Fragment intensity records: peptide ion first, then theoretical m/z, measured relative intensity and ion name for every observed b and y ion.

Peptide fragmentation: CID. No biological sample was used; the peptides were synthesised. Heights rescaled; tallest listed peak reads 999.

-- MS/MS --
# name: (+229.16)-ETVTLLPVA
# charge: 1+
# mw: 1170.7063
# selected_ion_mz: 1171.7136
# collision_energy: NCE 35
MZ INTENSITY Annotation
460.260 20 b2+
559.329 50 b3+
660.377 110 b4+
773.461 430 b5+
886.545 999 b6+
983.597 20 b7+
1082.666 120 b8+

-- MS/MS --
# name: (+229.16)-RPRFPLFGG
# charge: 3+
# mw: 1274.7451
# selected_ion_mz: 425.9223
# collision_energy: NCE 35
MZ INTENSITY Annotation
133.061 80 y2+
193.639 40 b1++
280.129 110 y3+
320.216 70 b3++
386.271 60 b1+
393.213 90 y4+
397.221 10 y7++
442.277 70 b5++
483.324 10 b2+
490.266 999 y5+
498.819 759 b6++
572.353 619 b7++
600.864 150 b8++
637.334 10 y6+
890.488 20 y8+

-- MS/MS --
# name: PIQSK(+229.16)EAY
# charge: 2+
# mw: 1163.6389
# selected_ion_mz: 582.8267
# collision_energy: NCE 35
MZ INTENSITY Annotation
182.081 30 y1+
211.144 40 b2+
339.203 100 b3+
370.213 20 y4++
382.161 20 y3+
392.250 90 b5++
426.235 30 b4+
456.771 230 b6++
477.758 240 y6++
492.290 999 b7++
534.300 50 y7++
739.419 40 y4+
783.493 60 b5+
826.451 150 y5+
912.535 10 b6+
954.509 140 y6+
983.572 50 b7+

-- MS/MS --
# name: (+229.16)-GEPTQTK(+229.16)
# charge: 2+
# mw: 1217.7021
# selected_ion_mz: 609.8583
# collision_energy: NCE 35
MZ INTENSITY Annotation
287.192 90 b1+
376.276 180 y1+
416.234 889 b2+
477.323 140 y2+
513.287 50 b3+
605.382 10 y3+
706.430 30 y4+
742.393 70 b5+
803.482 999 y5+
843.441 60 b6+
932.525 30 y6+

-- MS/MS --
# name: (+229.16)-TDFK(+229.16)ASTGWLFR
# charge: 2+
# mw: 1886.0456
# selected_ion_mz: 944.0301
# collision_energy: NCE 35
MZ INTENSITY Annotation
322.187 10 y2+
331.218 20 b1+
435.271 20 y3+
446.245 170 b2+
554.824 20 b6++
593.313 20 b3+
621.351 20 y4+
633.858 40 b8++
647.877 30 y9++
678.372 50 y5+
721.411 999 y10++
726.898 150 b9++
779.420 160 y6+
783.440 220 b10++
856.974 160 b11++
866.452 270 y7+
937.489 60 y8+
950.571 30 b4+
1021.608 60 b5+
1108.640 20 b6+
1209.688 20 b7+
1266.709 20 b8+
1294.747 50 y9+
1441.815 260 y10+
1452.789 40 b9+
1556.842 70 y11+
1565.873 60 b10+
1712.941 130 b11+

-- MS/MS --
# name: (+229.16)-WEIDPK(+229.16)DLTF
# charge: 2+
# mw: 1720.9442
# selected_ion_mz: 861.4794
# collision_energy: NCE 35
MZ INTENSITY Annotation
416.250 50 b1+
545.292 130 b2+
614.361 40 b6++
658.376 130 b3+
671.874 679 b7++
728.416 160 b8++
773.403 999 b4+
778.940 160 b9++
949.556 899 y6+
1064.583 50 y7+
1177.667 50 y8+
1306.709 40 y9+

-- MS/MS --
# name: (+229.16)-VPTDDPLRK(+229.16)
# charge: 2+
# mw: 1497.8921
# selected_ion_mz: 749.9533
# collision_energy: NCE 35
MZ INTENSITY Annotation
329.239 380 b1+
371.760 130 y4++
376.276 110 y1+
429.274 80 y5++
527.339 10 b3+
562.319 10 b8++
585.838 190 y8++
642.366 529 b4+
742.514 999 y4+
757.393 659 b5+
857.541 380 y5+
972.568 10 y6+
1123.631 60 b8+
1170.668 619 y8+

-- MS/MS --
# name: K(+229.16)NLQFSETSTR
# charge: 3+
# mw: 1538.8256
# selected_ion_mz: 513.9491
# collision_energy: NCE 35
MZ INTENSITY Annotation
175.119 103 y1+
236.658 15 b2++
276.167 162 y2+
293.200 588 b3++
340.664 44 y6++
357.229 602 b4++
363.199 235 y3+
414.198 455 y7++
430.763 881 b5++
464.246 500 y4+
472.308 970 b2+
474.279 514 b6++
478.228 500 y8++
534.770 206 y9++
538.801 441 b7++
585.392 323 b3+
589.324 353 b8++
591.791 44 y10++
593.289 411 y5+
632.840 162 b9++
680.321 925 y6+
683.364 176 b10++
713.451 353 b4+
827.389 999 y7+
860.519 15 b5+
955.448 88 y8+

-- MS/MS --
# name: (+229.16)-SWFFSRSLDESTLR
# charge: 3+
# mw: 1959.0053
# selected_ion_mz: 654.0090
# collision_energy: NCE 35
MZ INTENSITY Annotation
288.203 10 y2+
317.202 20 b1+
476.283 130 y4+
503.282 60 b2+
520.779 110 b6++
538.788 50 y9++
564.295 40 b7++
582.304 30 y10++
605.325 500 y5+
620.837 110 b8++
678.351 999 b9++
720.352 100 y6+
729.373 50 y12++
742.872 190 b10++
786.388 70 b11++
797.418 70 b4+
822.412 40 y13++
833.436 40 y7+
836.912 120 b12++
884.450 110 b5+
893.454 140 b13++
920.468 80 y8+

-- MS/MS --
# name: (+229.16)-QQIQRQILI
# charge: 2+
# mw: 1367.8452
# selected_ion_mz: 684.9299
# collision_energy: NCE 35
MZ INTENSITY Annotation
245.186 20 y2+
358.229 90 b1+
442.269 170 b5++
486.287 120 b2+
506.298 460 b6++
562.841 999 b7++
599.371 160 b3+
619.383 869 b8++
642.430 70 y5+
727.430 140 b4+
770.488 70 y6+
883.531 130 b5+
1011.590 170 b6+
1124.674 50 b7+

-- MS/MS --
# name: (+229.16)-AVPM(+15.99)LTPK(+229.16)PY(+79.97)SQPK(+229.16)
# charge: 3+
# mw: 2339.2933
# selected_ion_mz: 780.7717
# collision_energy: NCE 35
MZ INTENSITY Annotation
301.207 160 b1+
344.713 20 y4++
376.276 230 y1+
400.276 400 b2+
473.328 270 y2+
514.754 40 y6++
601.387 50 y3+
644.364 50 b4+
656.907 390 b8++
688.419 80 y4+
693.383 190 y7++
705.433 60 b9++
741.910 999 y8++
757.448 140 b5+
792.434 80 y9++
826.948 30 b10++
848.976 30 y10++
858.496 160 b6+
870.464 50 b11++
922.493 140 y11++
931.449 90 y5+
934.493 140 b12++
955.548 10 b7+
971.020 440 y12++
983.020 20 b13++
1020.554 40 y13++
1028.502 569 y6+
1312.806 30 b8+
1385.759 40 y7+
1482.812 20 y8+